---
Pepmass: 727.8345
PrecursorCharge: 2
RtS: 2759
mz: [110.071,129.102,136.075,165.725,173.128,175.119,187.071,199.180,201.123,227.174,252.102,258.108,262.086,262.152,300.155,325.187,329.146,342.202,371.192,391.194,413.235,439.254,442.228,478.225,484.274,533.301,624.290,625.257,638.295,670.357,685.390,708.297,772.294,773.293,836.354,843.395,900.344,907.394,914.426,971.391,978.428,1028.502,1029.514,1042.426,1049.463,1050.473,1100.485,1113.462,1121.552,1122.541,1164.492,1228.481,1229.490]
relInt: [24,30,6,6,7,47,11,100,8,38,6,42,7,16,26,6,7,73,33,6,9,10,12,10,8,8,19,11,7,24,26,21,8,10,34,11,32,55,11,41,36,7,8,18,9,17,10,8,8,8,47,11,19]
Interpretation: LLDAAAQM[+15.9949]M[+15.9949]SESR
Reliability: very high, 99%
Elemental formula: C57H99N17O23S2
Mass error: +0.2 ppm
Backbone bonds with an ion: 11 of 12
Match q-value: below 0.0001
Source protein: DNA repair protein RAD51 (RAD51, P25454)
Precursor neutral mass: 1453.654 Da
Order not shown by the fragments: none
Matched peaks:
y_1	175.12
int DA	187.07
a_2	199.18
b_2	227.17
int DAA	258.11
y_2	262.15
int LDA	300.16
int DAAA	329.15
b_3	342.20
int LDAA	371.19
y_3	391.19
b_4	413.24
y_4	478.23
b_5	484.27
y_5	625.26
y_6-CH4SO	708.30
y_6	772.29
y_7-CH4SO	836.35
y_7	900.34
y_8-CH4SO	907.39
y_8	971.39
y_9-CH4SO	978.43
y_9	1042.43
y_10-CH4SO	1049.46
y_10	1113.46
y_11-CH4SO	1164.49
y_11	1228.48

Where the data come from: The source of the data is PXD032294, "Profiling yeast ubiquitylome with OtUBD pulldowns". The sample material stems from Saccharomyces cerevisiae. Experimental condition: material: whole cell lysate, affinity pulldown eluate; medium: YPD; time: mid-exponential phase. Enzyme used for proteolysis: trypsin. Instrument of acquisition: Q Exactive.